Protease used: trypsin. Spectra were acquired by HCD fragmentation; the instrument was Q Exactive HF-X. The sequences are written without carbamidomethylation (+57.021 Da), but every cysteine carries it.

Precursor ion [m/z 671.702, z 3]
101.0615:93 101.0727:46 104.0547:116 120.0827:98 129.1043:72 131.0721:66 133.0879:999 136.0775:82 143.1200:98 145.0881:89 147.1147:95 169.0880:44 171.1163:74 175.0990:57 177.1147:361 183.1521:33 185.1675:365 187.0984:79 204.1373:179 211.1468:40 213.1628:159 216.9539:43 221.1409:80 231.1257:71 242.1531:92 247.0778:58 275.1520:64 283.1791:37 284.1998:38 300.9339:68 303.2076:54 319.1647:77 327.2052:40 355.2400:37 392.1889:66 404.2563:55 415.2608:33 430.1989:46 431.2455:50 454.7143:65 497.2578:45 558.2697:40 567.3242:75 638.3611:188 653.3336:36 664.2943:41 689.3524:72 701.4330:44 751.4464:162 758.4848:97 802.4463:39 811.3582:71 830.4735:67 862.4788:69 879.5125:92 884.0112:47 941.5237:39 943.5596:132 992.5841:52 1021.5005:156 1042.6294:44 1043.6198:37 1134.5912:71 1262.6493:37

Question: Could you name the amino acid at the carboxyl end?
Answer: Lysine, i.e. K.

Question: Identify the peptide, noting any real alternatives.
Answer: MDFNRFPLLQLAYTVGK - 99%

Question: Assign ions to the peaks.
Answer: 101.0727: Imm-Q | 104.0547: Imm-M | 120.0827: Imm-F | 129.1043: y1-H2O | 136.0775: Imm-Y | 147.1147: y1 | 204.1373: y2 | 247.0778: b2 | 303.2076: y3 | 355.2400: int. LLQ | 404.2563: y4 | 431.2455: y8-H2O++ | 454.7143: b7++ | 567.3242: y5 | 638.3611: y6 | 664.2943: b5 | 751.4464: y7 | 811.3582: b6 | 862.4788: y8-NH3 | 879.5125: y8 | 884.0112: y15++ | 941.5237: y16++ | 992.5841: y9 | 1021.5005: b8 | 1134.5912: b9 | 1262.6493: b10
Further peaks fit a co-eluting peptide: EATVLELNDLVK/2 at m/z 672.38, with 701.4330: y6 | 830.4735: y7 | 943.5596: y8 | 1042.6294: y9